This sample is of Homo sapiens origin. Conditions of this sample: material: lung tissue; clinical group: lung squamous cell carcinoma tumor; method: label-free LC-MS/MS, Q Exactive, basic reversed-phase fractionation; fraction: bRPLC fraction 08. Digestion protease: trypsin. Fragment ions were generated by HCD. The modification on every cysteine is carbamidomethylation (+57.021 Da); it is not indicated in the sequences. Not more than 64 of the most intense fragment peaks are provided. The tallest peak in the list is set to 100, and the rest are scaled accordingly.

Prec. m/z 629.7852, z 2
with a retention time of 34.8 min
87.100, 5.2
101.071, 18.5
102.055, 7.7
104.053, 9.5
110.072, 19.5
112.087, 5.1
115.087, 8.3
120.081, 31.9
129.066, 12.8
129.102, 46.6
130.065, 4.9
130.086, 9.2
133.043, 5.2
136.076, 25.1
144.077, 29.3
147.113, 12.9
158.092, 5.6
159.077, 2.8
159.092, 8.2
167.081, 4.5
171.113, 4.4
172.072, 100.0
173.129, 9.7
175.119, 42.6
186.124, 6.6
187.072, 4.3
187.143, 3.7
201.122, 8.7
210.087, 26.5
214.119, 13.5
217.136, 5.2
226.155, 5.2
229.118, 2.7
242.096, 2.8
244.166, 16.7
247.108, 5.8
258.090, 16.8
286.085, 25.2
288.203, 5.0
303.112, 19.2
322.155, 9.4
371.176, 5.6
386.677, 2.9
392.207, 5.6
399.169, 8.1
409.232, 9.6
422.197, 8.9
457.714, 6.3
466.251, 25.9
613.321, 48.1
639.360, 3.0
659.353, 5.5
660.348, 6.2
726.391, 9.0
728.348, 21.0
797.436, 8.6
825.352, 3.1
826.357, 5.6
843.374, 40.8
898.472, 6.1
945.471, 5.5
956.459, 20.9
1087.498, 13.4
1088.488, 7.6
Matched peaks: 175.119 y(1) +R | 409.232 y(3) +PH | 466.251 y(4) +G | 613.321 y(5) +F | 728.348 y(6) +D | 843.374 y(7) +D | 956.459 y(8) +L | 1087.498 y(9) +M | 172.072 b(1) +[+43.0058]-Q | 303.112 b(2) +M | 158.092 y(1)-NH3 | 392.207 y(3)-NH3 | 286.085 b(2)-NH3 | 399.169 b(3)-NH3 | 144.077 a(1) | 201.122 int. LD-CO | 229.118 int. LD | 101.071 imm. Q | 104.053 imm. M | 110.072 imm. H | 112.087 imm. R-NH3 | 120.081 imm. F
Sequence: [+43.0058]-QMLDDFGPHR
Confidence: 0.99
Chemical formula: C53H79N17O17S
Monoisotopic mass: 1257.5561 Da
Error: -0.2 ppm
Matched intensity: 58%
Protein: Uroporphyrinogen decarboxylase (UROD, P06132)
Location: 323-332